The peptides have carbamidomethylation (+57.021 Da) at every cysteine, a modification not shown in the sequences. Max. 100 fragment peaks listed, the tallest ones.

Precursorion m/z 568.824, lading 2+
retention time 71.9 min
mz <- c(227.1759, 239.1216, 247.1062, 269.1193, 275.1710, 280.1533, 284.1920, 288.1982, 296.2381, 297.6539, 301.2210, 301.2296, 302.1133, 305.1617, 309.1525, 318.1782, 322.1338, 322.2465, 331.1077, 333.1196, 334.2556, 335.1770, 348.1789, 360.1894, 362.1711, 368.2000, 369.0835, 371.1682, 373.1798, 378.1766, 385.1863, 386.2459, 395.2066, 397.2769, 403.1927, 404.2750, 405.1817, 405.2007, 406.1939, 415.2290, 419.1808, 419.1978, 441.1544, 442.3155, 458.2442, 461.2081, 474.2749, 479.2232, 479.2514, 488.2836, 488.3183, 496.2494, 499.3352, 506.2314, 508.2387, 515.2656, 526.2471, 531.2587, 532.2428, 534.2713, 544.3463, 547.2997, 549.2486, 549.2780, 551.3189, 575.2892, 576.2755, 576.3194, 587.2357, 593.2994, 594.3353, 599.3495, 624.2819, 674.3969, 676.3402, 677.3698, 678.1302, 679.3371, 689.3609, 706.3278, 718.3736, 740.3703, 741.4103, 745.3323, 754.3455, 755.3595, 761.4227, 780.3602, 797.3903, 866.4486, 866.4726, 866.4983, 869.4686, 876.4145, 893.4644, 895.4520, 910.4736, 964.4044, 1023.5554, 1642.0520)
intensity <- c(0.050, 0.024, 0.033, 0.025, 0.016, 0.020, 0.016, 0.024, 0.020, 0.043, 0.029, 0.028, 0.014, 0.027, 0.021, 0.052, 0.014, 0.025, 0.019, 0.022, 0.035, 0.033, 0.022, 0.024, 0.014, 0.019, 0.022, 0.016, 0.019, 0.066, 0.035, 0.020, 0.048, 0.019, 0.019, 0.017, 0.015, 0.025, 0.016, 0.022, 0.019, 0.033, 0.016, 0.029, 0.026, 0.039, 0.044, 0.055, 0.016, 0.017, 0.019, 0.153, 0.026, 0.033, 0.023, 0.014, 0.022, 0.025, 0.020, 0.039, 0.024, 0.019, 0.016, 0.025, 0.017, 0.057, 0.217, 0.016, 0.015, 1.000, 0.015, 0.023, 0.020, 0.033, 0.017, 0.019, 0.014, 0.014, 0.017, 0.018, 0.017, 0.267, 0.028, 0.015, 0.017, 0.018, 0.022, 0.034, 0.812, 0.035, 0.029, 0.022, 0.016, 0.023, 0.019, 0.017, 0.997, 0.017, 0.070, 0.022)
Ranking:
1. LLLGFPTYGR (0.99)
PTMs: none; Bond coverage: 7 of 9
Marked peaks:
mz,ion
227.1759,b2
318.1782,int. LGF
322.2465,b3-H2O
362.1711,y6-NH3^2
378.1766,y3-NH3
395.2066,y3
397.2769,b4
403.1927,int. GFPT
415.2290,int. LGFP
479.2232,y4-NH3
496.2494,y4
544.3463,b5
575.2892,y5-H2O
576.2755,y5-NH3
593.2994,y5
740.3703,y6
780.3602,y7-NH3
797.3903,y7
910.4736,y8
1023.5554,y9

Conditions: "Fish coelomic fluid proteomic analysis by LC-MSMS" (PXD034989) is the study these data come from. The digestion used trypsin. Spectra were acquired on timsTOF Pro.